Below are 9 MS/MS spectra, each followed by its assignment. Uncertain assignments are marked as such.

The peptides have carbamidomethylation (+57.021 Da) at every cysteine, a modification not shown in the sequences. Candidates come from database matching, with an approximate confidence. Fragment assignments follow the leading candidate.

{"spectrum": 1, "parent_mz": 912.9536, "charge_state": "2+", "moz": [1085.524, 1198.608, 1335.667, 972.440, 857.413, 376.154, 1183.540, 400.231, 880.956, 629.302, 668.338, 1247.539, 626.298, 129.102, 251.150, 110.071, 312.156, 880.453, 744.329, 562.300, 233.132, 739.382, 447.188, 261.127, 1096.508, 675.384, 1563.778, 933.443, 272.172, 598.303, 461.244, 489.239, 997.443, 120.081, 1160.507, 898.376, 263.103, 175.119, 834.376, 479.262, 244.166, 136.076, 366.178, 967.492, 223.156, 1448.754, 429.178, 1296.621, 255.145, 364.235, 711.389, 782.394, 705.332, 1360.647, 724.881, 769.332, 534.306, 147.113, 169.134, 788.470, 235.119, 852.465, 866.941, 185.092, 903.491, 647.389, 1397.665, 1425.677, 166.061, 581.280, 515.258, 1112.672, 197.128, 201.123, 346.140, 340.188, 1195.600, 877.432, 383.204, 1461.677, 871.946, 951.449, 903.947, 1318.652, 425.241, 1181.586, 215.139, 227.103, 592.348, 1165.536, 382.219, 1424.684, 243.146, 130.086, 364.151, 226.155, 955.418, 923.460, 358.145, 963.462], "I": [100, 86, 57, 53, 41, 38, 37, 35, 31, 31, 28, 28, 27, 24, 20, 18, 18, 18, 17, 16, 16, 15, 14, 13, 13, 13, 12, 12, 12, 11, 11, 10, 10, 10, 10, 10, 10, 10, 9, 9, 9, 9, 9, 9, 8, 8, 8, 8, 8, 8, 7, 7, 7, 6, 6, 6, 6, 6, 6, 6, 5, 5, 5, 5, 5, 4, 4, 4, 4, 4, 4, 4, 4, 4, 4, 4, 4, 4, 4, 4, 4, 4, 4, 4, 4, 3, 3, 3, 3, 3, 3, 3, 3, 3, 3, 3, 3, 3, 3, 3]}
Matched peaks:
y9+: 1085.524
y10+: 1198.608
y11+: 1335.667
y8+: 972.440
y7+: 857.413
b3+: 376.154
y3+: 400.231
prec-CH4SO++ 13C: 880.956
y5+: 629.302
y11++: 668.338
b5+: 626.298
internal IH: 251.150
imm. H: 110.071
b3-CH4SO+: 312.156
prec-CH4SO++: 880.453
y6+: 744.329
b5-CH4SO+: 562.300
a2+: 233.132
b6+: 739.382
b2+: 261.127
b6-CH4SO+: 675.384
y13+: 1563.778
y2+: 272.172
b10++: 598.303
a4+: 461.244
b4+: 489.239
y1+: 175.119
internal IDIH: 479.262
internal DIH: 366.178
b8+: 967.492
internal IH-CO: 223.156
y12+: 1448.754
y2-NH3+: 255.145
internal IHL: 364.235
a6+: 711.389
y13++: 782.394
y12++: 724.881
b7-CH4SO+: 788.470
b7+: 852.465
b8-CH4SO+: 903.491
b12+ 13C: 1425.677
y4+: 515.258
b2-CH4SO+: 197.128
b10+: 1195.600
y3-NH3+: 383.204
prec-NH3++: 903.947
y11-NH3+: 1318.652
b4-CH4SO+: 425.241
y10-NH3+: 1181.586
y3-H2O+: 382.219
b12+: 1424.684
y8-NH3+: 955.418
b3-H2O+: 358.145
Sequence: M[+15.9949]IDIHLLDIDNDQPR via the M+1 peak
ID confidence: secure
Theoretical neutral mass: 1822.8883 Da | Bond coverage: 13 of 14

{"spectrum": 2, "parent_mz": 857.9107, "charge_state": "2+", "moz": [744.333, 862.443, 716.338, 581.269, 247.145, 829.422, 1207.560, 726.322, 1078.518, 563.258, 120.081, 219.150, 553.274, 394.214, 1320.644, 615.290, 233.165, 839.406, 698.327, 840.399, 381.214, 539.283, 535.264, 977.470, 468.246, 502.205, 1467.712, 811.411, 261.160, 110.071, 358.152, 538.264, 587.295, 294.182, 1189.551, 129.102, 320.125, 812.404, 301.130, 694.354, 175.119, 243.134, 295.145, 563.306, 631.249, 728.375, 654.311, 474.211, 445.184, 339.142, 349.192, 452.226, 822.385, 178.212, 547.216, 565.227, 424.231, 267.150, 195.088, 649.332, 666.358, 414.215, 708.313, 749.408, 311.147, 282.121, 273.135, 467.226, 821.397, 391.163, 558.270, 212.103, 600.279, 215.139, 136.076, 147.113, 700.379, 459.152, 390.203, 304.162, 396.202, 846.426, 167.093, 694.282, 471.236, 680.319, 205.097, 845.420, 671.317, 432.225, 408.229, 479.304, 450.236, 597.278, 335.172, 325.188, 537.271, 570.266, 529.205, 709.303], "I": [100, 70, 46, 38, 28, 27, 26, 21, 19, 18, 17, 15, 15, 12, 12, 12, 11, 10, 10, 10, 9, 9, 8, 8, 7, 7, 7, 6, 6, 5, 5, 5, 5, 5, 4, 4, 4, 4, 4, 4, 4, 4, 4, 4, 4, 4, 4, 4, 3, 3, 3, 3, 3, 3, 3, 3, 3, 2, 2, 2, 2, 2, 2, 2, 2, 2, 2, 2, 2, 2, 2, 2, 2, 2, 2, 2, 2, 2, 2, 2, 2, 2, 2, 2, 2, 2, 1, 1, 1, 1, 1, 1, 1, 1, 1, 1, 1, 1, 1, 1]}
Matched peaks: no ion series assigned
Sequence: not identified

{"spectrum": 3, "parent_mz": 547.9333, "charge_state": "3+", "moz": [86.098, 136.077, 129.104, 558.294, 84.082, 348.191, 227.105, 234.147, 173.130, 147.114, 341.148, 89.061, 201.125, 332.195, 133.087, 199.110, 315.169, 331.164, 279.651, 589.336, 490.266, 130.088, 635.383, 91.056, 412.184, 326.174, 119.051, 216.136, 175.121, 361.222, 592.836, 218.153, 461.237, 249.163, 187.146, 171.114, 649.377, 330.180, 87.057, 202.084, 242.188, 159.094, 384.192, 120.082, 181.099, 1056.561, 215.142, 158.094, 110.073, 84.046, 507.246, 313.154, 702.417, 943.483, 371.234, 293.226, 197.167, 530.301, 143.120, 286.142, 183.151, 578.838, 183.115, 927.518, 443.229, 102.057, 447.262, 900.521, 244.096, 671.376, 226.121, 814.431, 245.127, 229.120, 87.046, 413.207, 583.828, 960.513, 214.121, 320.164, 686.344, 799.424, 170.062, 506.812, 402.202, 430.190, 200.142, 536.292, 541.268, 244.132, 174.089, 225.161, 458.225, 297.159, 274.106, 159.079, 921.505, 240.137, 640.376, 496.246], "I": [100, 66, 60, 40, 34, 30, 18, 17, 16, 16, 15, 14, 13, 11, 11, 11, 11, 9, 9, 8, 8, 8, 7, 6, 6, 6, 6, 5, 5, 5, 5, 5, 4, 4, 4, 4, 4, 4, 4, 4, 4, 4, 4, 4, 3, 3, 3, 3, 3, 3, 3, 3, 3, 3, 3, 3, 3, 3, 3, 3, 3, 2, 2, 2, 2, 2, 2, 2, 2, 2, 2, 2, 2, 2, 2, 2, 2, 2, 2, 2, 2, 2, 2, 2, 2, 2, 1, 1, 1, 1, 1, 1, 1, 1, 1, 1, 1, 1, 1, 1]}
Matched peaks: no ion series assigned
Sequence: not identified

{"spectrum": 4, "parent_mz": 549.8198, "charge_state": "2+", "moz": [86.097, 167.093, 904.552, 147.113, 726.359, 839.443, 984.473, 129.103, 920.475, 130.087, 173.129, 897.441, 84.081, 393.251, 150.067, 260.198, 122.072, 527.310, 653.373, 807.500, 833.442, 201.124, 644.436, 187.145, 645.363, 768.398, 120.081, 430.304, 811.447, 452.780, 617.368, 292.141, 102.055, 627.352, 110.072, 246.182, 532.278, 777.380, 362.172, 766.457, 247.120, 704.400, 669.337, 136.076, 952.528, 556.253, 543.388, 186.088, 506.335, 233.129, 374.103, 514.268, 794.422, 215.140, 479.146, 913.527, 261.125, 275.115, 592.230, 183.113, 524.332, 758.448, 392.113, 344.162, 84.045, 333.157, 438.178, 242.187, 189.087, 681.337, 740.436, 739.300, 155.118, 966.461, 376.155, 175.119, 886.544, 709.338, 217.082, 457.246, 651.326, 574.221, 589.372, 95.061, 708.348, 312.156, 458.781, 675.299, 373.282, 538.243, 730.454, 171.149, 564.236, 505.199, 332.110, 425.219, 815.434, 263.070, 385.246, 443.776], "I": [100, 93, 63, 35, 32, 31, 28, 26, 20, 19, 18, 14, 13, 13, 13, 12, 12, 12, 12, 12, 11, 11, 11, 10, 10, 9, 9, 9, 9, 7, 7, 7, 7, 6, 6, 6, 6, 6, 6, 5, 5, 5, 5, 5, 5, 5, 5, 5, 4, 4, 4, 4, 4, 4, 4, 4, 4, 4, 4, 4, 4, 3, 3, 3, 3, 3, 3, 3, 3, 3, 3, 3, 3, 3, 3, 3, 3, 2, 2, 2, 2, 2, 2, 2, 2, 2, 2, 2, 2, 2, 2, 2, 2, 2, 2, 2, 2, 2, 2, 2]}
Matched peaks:
imm. L/I: 86.097
y1+: 147.113
b6+: 726.359
b7+: 839.443
y1-H2O+: 129.103
y1-NH3+: 130.087
imm. K-NH3: 84.081
y2+: 260.198
imm. F: 120.081
y4+: 430.304
a7+: 811.447
imm. H: 110.072
b5+: 669.337
b8+: 952.528
y2-H2O+: 242.187
b6-NH3+: 709.338
b5-H2O+: 651.326
b6-H2O+: 708.348
y3+: 373.282
Sequence: [+42.0106]-HDVKFGILK
ID confidence: secure
Theoretical neutral mass: 1097.6233 Da | Precursor mass error: +1.6 ppm | Bond coverage: 4 of 8

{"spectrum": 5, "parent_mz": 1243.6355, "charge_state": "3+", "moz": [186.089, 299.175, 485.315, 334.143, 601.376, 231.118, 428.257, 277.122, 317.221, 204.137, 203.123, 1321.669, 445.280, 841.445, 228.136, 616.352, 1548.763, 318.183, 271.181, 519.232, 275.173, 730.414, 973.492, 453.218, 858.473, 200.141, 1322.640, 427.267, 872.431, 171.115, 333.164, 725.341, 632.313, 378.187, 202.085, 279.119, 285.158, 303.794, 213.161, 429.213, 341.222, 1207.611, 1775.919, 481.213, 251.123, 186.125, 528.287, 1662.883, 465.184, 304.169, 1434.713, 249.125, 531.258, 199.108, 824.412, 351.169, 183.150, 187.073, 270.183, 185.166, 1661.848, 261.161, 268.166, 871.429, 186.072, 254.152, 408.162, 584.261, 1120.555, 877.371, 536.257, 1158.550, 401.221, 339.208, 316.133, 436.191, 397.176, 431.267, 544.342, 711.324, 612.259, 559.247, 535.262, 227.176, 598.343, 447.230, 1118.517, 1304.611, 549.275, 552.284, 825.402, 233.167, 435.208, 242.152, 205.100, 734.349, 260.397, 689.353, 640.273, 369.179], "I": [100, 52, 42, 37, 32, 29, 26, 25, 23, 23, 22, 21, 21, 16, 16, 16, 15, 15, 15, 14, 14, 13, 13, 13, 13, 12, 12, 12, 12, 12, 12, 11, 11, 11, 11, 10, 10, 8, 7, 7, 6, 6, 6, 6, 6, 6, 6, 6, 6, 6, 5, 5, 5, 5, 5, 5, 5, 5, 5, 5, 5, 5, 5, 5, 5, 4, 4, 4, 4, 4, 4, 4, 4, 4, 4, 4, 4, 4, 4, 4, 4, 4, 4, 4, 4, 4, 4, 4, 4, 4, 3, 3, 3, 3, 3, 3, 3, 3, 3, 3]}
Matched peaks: no ion series assigned
Sequence: no reliable match

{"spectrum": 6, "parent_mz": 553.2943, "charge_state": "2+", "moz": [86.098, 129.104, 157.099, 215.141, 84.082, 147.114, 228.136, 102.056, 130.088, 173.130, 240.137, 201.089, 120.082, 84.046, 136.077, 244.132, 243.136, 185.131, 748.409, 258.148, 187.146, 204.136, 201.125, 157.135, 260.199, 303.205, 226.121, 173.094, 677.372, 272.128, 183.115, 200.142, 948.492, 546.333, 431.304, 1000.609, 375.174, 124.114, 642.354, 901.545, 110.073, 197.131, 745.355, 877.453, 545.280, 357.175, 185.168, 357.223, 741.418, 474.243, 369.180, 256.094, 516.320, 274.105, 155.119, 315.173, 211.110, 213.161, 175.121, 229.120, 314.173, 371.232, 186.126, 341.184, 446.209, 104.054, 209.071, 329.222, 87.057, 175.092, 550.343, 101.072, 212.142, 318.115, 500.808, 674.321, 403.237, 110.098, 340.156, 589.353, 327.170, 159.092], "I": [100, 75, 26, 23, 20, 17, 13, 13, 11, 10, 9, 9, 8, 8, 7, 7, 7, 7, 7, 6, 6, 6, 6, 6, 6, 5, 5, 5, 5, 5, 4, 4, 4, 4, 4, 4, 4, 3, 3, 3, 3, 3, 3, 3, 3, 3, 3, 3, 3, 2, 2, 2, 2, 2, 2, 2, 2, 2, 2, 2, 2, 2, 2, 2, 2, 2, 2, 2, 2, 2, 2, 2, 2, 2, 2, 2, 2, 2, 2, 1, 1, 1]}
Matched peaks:
imm. L/I: 86.098
y1-H2O+: 129.104
imm. K-NH3: 84.082
y1+: 147.114
imm. E: 102.056
y1-NH3+: 130.088
imm. E-H2O: 84.046
y7+: 748.409
y2+: 204.136
y3+: 303.205
y6+: 677.372
internal AEA: 272.128
y9+: 948.492
y5+: 546.333
y4+: 431.304
internal MDK: 375.174
y8+: 877.453
internal MDKV: 474.243
y2-H2O+: 186.126
internal AMDK: 446.209
imm. M: 104.054
internal AMD: 318.115
Sequence: [+42.0106]-IAEAMDKVGK via the M+2 peak
ID confidence: secure
Theoretical neutral mass: 1102.5692 Da | Bond coverage: 9 of 9

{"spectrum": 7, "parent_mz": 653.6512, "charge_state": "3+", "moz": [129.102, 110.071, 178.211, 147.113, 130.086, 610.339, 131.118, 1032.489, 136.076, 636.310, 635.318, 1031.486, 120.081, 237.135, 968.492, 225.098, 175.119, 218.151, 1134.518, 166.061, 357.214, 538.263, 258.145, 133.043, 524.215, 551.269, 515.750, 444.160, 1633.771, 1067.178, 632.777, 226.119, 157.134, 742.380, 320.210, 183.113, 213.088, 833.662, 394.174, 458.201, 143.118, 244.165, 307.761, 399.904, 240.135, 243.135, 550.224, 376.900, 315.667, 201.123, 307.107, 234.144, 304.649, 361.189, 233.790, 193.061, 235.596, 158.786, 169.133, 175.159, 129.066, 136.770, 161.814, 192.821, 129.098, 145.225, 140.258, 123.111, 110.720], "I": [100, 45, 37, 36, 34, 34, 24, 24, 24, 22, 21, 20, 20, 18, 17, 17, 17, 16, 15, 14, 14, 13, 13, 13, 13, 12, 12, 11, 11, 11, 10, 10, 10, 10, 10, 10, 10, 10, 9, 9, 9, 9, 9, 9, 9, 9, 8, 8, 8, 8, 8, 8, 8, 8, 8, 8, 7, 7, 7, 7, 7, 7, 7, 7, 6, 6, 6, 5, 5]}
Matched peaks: no ion series assigned
Sequence: unassigned

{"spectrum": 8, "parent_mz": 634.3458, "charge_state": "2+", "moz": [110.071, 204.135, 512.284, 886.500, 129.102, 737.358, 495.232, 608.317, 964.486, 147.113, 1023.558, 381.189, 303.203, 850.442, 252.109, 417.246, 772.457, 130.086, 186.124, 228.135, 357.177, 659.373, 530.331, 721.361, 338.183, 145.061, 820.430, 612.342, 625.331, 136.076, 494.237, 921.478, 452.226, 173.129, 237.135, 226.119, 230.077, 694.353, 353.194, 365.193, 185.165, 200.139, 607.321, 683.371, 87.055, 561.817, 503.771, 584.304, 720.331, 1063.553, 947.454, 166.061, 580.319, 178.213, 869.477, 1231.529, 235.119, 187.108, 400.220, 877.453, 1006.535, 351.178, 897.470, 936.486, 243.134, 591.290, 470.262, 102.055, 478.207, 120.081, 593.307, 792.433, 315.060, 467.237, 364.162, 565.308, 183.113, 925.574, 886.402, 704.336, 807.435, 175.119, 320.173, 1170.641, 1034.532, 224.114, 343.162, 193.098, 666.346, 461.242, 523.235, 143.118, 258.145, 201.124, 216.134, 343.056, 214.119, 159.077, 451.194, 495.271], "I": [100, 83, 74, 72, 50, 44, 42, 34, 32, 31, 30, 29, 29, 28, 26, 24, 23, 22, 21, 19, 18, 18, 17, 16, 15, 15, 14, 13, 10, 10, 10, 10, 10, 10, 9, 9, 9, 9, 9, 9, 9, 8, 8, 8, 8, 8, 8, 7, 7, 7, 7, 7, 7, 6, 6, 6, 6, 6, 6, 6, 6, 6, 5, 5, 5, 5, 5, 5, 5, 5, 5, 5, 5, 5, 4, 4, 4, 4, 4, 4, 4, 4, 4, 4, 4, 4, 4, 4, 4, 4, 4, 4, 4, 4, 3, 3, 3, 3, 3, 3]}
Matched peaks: no ion series assigned
Sequence: unidentified

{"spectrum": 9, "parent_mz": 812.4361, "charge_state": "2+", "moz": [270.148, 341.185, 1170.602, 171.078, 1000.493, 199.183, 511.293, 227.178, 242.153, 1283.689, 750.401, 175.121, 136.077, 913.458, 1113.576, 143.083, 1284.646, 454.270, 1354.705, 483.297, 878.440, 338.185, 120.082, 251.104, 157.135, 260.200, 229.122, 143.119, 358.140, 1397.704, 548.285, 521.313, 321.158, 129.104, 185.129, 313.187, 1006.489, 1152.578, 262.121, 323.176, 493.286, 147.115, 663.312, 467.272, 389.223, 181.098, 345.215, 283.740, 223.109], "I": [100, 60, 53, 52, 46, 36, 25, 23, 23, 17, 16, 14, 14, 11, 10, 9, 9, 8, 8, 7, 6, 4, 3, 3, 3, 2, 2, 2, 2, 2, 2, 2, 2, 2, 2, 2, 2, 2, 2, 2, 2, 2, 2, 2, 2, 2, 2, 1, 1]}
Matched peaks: no ion series assigned
Sequence: not identified

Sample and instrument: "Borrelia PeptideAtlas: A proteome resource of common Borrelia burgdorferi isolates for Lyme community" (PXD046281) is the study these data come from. Origin (species): Borreliella burgdorferi. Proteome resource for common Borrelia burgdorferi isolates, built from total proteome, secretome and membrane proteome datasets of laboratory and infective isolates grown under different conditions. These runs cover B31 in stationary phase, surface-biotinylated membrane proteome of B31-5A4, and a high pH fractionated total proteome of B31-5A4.